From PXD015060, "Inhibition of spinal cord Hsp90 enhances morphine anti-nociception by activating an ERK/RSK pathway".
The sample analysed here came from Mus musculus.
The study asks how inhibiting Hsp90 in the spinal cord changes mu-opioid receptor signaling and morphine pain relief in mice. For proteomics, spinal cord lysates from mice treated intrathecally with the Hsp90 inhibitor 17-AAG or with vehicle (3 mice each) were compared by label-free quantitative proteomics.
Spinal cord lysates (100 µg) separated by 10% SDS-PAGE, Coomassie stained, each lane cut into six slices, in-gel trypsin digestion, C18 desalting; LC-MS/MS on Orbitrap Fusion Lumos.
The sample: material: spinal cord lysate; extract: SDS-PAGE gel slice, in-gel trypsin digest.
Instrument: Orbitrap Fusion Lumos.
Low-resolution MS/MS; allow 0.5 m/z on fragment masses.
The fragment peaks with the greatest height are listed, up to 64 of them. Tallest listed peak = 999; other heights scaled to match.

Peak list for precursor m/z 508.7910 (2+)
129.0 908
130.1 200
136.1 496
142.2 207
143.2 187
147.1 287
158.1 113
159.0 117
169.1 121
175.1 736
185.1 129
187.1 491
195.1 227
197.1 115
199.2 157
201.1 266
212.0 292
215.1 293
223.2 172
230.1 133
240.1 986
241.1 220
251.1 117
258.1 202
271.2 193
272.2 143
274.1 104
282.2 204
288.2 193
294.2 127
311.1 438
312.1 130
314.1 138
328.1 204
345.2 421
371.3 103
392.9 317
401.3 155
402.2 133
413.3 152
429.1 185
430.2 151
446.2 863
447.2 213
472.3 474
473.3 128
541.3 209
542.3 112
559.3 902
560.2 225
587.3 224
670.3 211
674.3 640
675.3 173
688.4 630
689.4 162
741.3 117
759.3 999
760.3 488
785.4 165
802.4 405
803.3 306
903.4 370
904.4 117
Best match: [+42.0106]-SKAESALLR
Confidence: 0.90
Could also be: SK[+42.0106]AESALLR, probability 0.10
Mass error: +1.2 ppm | Intensity explained: 39% | Cleavages seen: 8 of 8 | Source protein: Coiled-coil and C2 domain-containing protein 2A (Cc2d2a, Q8CFW7) | Position in protein: 113-121 | Observed mass: 1015.567 Da
Fragment assignments, taking the likeliest candidate:
175.1  y1
288.2  y2
401.3  y3
472.3  y4
559.3  y5
688.4  y6
759.3  y7
130.1  b1
258.1  b2
158.1  y1-NH3
541.3  y5-H2O
240.1  b2-H2O
311.1  b3-H2O
230.1  a2
473.3  y4 M+1
560.2  y5 M+1
689.4  y6 M+1
760.3  y7 M+1